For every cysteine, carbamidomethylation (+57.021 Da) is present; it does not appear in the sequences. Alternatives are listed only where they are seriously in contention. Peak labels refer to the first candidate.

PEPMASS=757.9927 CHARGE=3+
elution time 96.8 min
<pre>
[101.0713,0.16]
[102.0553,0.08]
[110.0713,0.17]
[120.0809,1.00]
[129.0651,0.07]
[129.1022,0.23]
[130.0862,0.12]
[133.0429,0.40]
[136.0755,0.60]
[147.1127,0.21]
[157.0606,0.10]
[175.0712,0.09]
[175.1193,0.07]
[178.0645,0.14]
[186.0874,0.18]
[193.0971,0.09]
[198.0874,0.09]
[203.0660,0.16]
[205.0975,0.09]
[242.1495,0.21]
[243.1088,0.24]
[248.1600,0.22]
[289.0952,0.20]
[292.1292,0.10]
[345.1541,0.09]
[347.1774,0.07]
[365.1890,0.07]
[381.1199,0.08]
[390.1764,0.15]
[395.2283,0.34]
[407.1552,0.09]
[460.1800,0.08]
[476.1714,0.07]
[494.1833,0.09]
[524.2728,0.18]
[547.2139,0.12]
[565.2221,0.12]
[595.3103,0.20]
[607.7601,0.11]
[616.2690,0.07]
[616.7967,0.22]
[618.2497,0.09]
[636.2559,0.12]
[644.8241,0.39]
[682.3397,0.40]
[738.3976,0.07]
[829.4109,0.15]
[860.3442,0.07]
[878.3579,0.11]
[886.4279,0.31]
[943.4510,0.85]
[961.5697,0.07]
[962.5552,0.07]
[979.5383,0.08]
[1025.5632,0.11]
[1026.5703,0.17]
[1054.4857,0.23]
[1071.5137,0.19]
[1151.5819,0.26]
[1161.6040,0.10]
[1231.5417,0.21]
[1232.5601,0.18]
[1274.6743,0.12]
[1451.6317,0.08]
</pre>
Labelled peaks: y1 +K at 147.1127, y2 +T at 248.1600, y3 +F at 395.2283, y4 +E at 524.2728, y5 +A at 595.3103, y6 +S at 682.3397, y7 +F at 829.4109, y8 +G at 886.4279, y9 +G at 943.4510, y10 +Q at 1071.5137, y11 +C at 1231.5417, y11++ at 616.2690, y13 +GY at 1451.6317, b2 +SD at 203.0660, b4 +FG at 407.1552, b5 +S at 494.1833, b6 +A at 565.2221, b7 +A at 636.2559, b10 +GQG at 878.3579, y1-H2O at 129.1022, y1-NH3 at 130.0862, y10-NH3 at 1054.4857, y11-NH3++ at 607.7601, b5-H2O at 476.1714, b6-H2O at 547.2139, b7-H2O at 618.2497, b10-H2O at 860.3442, a2 at 175.0712, AG internal at 129.0651, GQ internal at 186.0874, FG internal at 205.0975, GQG internal at 243.1088, CQ internal at 289.0952, FGS internal at 292.1292, GYC internal at 381.1199, QGGF internal at 390.1764, imm Q at 101.0713, imm E at 102.0553, imm F at 120.0809, imm C(cam) at 133.0429, imm Y at 136.0755
Putative peptide: SDFGSAAGQGYCQGGFSAEFTK, probability 0.99
Mods: only the fixed ones
Elemental formula: C98H138N26O35S
Theoretical neutral mass: 2270.9539 Da
Bonds covered: 18 of 21
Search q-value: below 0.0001
Neutral mass: 2270.956 Da
Order not fixed by the main ion series: S1-D2, F3-G4, G8-Q9

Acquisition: Sample organism: Mus musculus. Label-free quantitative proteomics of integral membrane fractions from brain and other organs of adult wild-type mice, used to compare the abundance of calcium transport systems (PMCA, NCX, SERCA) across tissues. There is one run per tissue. Sample conditions: genotype: wild type; material: bladder; extract: integral membrane fraction (carbonate-extracted); time: adult. The protease used was trypsin.